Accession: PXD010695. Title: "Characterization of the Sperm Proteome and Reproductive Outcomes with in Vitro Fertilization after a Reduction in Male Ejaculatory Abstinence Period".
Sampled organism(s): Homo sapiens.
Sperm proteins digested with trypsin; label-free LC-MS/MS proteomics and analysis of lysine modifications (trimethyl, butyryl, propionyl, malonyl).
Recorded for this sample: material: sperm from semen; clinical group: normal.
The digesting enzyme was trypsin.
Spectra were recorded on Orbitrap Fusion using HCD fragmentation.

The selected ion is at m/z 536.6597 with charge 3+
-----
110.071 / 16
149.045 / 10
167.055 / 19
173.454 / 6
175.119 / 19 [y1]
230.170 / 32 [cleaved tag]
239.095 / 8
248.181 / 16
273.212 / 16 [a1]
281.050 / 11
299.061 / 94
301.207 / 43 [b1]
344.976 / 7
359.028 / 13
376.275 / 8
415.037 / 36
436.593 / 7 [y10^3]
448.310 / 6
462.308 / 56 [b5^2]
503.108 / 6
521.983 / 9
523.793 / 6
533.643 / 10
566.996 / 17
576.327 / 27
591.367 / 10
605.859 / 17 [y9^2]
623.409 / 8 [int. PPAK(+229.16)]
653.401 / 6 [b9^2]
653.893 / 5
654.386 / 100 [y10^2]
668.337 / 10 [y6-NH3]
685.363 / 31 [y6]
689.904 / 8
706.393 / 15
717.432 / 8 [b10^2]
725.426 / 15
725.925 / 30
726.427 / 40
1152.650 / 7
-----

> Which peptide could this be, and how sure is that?
- (+229.16)-APPAK(+229.16)PPSTQR - 99%